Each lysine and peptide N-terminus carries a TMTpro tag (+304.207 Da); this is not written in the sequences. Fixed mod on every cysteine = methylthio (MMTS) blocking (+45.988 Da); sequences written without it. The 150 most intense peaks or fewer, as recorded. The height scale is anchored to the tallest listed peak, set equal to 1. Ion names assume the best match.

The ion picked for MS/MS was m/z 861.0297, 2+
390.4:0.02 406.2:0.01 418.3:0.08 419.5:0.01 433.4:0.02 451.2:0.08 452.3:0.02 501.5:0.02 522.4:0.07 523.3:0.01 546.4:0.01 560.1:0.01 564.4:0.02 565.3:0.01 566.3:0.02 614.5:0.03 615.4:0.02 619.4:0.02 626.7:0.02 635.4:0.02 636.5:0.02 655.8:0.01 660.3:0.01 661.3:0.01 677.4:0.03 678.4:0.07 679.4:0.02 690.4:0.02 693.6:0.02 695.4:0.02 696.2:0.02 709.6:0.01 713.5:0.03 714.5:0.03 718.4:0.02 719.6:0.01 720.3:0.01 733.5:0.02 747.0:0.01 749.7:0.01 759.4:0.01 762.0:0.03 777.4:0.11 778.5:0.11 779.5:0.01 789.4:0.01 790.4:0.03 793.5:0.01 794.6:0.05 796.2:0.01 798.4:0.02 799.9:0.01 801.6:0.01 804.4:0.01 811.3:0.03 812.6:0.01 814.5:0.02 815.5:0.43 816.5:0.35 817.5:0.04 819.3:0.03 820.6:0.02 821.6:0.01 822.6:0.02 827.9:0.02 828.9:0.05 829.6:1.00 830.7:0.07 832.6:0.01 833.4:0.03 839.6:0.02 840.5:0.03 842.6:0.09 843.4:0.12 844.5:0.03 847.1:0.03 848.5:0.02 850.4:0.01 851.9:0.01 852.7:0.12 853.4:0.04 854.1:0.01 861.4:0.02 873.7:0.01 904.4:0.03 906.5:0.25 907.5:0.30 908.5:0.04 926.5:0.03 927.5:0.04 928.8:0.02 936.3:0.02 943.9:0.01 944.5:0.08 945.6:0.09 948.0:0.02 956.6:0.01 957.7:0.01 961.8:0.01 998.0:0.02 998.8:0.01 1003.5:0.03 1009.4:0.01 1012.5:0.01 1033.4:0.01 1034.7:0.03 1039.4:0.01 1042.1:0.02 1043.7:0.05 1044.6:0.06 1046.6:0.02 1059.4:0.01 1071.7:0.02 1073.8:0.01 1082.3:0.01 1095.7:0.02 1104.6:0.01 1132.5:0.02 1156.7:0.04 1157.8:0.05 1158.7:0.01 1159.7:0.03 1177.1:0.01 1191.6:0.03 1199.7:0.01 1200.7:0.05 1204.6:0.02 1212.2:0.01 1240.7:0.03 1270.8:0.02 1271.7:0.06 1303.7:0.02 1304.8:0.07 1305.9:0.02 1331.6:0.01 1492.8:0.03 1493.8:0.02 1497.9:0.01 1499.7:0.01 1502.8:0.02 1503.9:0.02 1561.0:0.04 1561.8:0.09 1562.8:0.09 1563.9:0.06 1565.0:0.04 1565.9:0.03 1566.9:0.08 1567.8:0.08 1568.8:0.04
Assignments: {"418.3": "b1", "419.5": "b1 13C", "451.2": "y1", "452.3": "y1 13C", "522.4": "y2", "523.3": "y2 13C", "678.4": "b3", "679.4": "b3 13C", "777.4": "b4", "815.5": "y5", "906.5": "b5", "926.5": "y6-H2O", "927.5": "y6-NH3", "944.5": "y6", "1003.5": "b6", "1043.7": "y7", "1156.7": "y8", "1270.8": "b9"}
Possible peptides:
1. IM(+15.99)LVEPPVAK	almost certain
Molecular formula: C67[13C]14H139N13[15N]4O20S; Calculated mass: 1720.0454 Da; Bonds covered: 8 of 9; Protein match: Protein SON (SON, P18583); Position in protein: 289-298; Neutral mass: 1720.045 Da

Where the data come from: Organism of origin: Homo sapiens. Conditions of this sample: strain: neuroblastoma cell line expressing inducible ALK-BirA*; material: cells; extract: streptavidin pull-down of biotinylated proteins. The proteins had been digested by trypsin. These are CID spectra acquired on Orbitrap Fusion Lumos. Expect fragment mass errors of up to 0.5 m/z.